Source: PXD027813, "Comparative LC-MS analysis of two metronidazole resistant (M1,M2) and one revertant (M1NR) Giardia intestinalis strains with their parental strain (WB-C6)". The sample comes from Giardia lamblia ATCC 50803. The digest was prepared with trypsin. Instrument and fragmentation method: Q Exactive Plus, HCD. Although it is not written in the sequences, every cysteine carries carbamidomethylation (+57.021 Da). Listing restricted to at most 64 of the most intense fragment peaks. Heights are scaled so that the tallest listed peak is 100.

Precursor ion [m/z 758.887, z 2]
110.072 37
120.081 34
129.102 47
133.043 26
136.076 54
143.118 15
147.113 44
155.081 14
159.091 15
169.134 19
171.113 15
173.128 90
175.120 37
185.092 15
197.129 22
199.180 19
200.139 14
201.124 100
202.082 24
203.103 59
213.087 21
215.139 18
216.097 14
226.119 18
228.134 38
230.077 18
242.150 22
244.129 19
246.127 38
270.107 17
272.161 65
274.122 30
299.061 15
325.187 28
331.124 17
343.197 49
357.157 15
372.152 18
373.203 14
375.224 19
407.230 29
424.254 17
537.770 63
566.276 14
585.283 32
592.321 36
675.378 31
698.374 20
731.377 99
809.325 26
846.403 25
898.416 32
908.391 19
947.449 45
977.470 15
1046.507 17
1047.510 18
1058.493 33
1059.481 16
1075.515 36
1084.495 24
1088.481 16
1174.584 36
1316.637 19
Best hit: TVAAVQTDPCVIDK
Probability correct: 99%
PTMs: only the fixed ones
Elemental formula: C64H109N17O23S
Theoretical neutral mass: 1515.7603 Da
Share of listed intensity explained: 43%
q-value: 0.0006
From protein: Ankyrin repeat protein 1 (GL50803_00113622, A8BKY7)
Position in protein: 899-912
Peak identities:
201.124 b2
731.377 y6
173.128 a2
272.161 b3
343.197 b4
129.102 y1-H2O
947.449 y8
147.113 y1
1174.584 y10
1075.515 y9
1058.493 y9-NH3
325.187 b4-H2O
133.043 immonium C(cam)
846.403 y7
242.150 VAA internal
375.224 y3
244.129 y2-H2O
424.254 b5-H2O
357.157 PCV internal